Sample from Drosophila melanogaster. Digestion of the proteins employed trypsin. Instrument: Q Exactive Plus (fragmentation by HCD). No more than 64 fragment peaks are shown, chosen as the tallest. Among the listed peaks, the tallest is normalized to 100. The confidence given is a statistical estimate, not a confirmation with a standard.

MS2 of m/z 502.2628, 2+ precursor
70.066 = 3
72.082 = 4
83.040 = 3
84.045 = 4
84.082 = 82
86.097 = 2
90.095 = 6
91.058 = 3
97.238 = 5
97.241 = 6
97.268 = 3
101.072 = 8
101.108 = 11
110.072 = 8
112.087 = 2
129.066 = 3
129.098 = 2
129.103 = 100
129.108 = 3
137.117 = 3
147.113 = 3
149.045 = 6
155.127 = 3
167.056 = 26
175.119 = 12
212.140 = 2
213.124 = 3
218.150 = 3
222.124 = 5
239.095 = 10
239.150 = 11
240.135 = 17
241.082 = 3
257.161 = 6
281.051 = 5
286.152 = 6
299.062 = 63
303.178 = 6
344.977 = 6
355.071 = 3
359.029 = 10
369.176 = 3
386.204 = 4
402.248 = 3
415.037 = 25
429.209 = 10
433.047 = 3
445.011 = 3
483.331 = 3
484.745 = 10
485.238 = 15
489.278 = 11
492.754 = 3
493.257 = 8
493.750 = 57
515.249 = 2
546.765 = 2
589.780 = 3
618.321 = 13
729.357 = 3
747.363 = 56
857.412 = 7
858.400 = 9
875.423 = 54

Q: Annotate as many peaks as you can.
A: 72.082 immonium V, 84.045 immonium E-H2O, 84.082 immonium K-NH3, 101.072 immonium Q, 101.108 a1, 112.087 immonium R-NH3, 175.119 y1, 239.150 b2-H2O, 240.135 b2-NH3, 257.161 b2, 286.152 y2-NH3, 303.178 y2, 369.176 b3-NH3, 386.204 b3, 402.248 y3, 429.209 y7-H2O(2+), 489.278 y4, 493.257 prec-H2O(2+), 493.750 prec-NH3(2+), 515.249 b4, 618.321 y5, 729.357 y6-H2O, 747.363 y6, 857.412 y7-H2O, 858.400 y7-NH3, 875.423 y7

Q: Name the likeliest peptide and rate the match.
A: KQEESVQR
Reliability: high, 99%

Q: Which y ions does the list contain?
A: y1, y2, y3, y4, y5, y6 and y7.

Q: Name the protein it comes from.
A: ATPase family AAA domain-containing protein 3A homolog (bor, Q9VEX6), residues 164 to 171.